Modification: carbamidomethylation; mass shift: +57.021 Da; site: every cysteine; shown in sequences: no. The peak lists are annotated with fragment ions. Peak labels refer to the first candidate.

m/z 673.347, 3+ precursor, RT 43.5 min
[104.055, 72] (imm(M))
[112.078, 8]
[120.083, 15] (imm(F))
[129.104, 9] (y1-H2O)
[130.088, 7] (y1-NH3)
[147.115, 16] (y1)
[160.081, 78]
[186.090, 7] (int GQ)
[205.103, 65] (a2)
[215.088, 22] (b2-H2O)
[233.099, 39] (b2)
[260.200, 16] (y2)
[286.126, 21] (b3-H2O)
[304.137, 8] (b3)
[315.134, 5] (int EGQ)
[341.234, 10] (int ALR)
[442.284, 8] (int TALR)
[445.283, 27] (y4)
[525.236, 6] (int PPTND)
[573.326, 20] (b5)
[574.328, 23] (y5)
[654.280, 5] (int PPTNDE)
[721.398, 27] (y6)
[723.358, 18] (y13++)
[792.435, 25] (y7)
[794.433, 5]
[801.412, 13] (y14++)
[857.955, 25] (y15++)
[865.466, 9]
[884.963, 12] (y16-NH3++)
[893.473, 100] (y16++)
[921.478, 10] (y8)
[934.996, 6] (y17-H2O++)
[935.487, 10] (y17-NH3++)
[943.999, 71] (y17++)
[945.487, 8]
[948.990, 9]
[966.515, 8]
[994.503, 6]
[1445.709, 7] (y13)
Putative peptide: MTALRPPTNDEAFEGQIK
Certainty: very strong, 99%
Modifications: none | Backbone bonds with an ion: 12 of 17 | Source protein: DEAD-box ATP-dependent RNA helicase CshA (cshA, A0AAW8RAM1) | Location: 367-384 | Organism: Carnobacterium divergens | Stretches of unproven order: P6-D10, G15-Q16

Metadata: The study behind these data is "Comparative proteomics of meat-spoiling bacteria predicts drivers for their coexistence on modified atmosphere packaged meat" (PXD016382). The proteins underwent trypsin digestion. MS instrument: Q Exactive HF-X | fragmentation: HCD.